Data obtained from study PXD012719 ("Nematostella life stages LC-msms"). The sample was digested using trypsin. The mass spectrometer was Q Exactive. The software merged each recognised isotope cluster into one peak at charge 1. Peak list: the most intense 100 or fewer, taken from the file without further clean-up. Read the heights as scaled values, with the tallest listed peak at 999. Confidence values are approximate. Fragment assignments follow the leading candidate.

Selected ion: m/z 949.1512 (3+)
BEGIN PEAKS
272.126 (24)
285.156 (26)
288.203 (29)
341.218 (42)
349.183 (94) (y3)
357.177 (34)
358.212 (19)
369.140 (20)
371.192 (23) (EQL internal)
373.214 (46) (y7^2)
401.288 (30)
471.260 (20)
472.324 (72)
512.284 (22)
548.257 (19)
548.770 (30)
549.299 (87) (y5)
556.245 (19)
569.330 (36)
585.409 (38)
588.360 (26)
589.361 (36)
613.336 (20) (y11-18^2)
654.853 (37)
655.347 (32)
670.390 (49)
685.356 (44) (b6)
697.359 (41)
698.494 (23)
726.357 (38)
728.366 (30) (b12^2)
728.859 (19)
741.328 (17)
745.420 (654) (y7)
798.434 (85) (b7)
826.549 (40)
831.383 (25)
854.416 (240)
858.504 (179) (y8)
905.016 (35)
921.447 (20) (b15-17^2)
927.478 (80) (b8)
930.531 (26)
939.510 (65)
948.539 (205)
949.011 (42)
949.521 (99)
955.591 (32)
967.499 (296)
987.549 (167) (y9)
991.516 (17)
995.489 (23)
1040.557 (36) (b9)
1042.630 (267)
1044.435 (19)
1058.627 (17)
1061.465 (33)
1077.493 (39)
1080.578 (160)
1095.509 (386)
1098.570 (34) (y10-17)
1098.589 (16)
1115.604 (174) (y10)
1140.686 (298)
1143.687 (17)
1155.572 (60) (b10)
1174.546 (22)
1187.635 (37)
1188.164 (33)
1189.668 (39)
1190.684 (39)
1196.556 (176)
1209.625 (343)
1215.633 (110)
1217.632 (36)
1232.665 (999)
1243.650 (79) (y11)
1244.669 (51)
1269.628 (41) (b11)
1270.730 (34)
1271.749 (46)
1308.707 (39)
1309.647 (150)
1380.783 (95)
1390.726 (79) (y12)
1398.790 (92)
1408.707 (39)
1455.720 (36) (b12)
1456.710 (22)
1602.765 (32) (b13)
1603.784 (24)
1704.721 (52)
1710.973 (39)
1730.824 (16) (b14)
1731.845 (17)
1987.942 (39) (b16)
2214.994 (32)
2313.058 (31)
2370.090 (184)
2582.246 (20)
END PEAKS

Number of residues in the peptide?
Residues: 24.

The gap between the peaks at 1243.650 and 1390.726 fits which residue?
Spacing 147.076 -> phenylalanine (F), residue mass 147.068.

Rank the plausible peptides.
DKAEQLLELDNWFQQELPVSISSR
Estimated probability: 99%
Also possible: none in contention

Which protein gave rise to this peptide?
Uncharacterized protein (NEMVEDRAFT_v1g124011, A7SMR4), residues 30 to 53.

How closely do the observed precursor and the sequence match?
The deviation from the calculated m/z of 949.1504 is +0.8 ppm.

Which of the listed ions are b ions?
b6, b7, b8, b9, b10, b11, b12, b13, b14 and b16.